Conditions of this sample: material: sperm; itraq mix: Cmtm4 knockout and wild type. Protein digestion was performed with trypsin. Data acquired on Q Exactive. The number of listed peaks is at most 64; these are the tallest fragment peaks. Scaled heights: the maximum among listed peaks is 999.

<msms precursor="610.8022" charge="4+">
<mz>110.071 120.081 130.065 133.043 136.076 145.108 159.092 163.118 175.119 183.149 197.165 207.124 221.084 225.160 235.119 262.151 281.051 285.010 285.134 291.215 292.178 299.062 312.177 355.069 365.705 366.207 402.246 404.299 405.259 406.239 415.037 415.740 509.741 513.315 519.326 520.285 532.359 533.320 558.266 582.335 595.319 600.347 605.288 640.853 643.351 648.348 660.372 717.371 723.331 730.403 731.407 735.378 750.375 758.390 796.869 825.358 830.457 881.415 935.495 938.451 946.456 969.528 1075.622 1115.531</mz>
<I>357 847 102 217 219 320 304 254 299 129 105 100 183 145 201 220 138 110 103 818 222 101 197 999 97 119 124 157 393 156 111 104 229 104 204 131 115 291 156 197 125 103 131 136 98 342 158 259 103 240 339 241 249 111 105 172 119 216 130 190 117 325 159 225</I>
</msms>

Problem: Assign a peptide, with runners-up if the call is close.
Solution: [iTRAQ4plex]-FIQDSIFGLC[Carbamidomethyl]PHMTEDNK[iTRAQ4plex]
Est. probability: 0.99

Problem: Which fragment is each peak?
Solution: 110.071 -> immonium H; 120.081 -> immonium F; 133.043 -> immonium C(cam); 145.108 -> whole tag; 291.215 -> y1; 292.178 -> b1; 405.259 -> b2; 509.741 -> y7^2+; 520.285 -> y3; 533.320 -> b3; 558.266 -> y8^2+; 648.348 -> b4; 717.371 -> b5-H2O; 723.331 -> y11^2+; 735.378 -> b5; 750.375 -> y5; 796.869 -> y12^2+; 830.457 -> b6-H2O; 881.415 -> y6; 1115.531 -> y8

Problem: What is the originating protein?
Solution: Protein disulfide-isomerase A3 (Pdia3, P27773), residues 235 to 252.

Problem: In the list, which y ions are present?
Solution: y1, y3, y5, y6, y7, y8, y11 and y12.

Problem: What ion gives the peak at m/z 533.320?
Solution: The identity of the m/z 533.320 peak is b3: the first 3 residues (FIQ), charge 1+.